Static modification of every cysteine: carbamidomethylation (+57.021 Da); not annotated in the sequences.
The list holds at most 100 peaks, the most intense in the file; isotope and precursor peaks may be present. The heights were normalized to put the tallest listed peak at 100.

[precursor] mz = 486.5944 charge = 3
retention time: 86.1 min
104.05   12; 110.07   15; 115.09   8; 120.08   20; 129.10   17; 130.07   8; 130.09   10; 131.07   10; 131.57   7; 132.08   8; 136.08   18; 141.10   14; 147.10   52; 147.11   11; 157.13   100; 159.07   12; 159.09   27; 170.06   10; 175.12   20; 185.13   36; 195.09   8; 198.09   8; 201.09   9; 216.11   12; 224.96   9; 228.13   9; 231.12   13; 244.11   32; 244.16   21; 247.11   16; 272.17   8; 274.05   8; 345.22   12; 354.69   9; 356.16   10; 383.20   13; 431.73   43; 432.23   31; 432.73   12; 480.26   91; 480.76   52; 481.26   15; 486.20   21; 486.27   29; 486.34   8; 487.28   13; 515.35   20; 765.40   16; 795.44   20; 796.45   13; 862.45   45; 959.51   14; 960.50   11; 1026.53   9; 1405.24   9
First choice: ALGWAPPGPHELGR
Confidence: 99%
Elemental formula: C67H100N20O17 | Monoisotopic mass: 1456.7575 Da | Precursor error: +2.6 ppm | Intensity explained: 56% | Protein match: Uncharacterized protein (CHLRE_01g034500v5, A0A2K3E742) | Neutral mass: 1456.761 Da | Order not shown by the fragments: A1-L2, G3-A5, P9-E11, L12-G13
What each peak is: 110.07 immonium H | 157.13 a(2) | 159.09 immonium W | 175.12 y(1) | 185.13 b(2) | 216.11 internal GW-CO | 244.11 internal GW | 345.22 y(3) | 354.69 y(6)++ | 383.20 y(7)++ | 431.73 y(8)++ | 432.23 y(8)++ isotope | 432.73 y(8)++ 2nd isotope | 480.26 y(9)++ | 480.76 y(9)++ isotope | 481.26 y(9)++ 2nd isotope | 765.40 y(7) | 862.45 y(8) | 959.51 y(9) | 960.50 y(9) isotope

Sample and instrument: The sample was taken from Chlamydomonas reinhardtii. The sample: strain: 21gr (CC-1690, mt+); genotype: wild type; material: cilia. Cleaved with trypsin. Note that the data were acquired on Q Exactive HF with HCD fragmentation.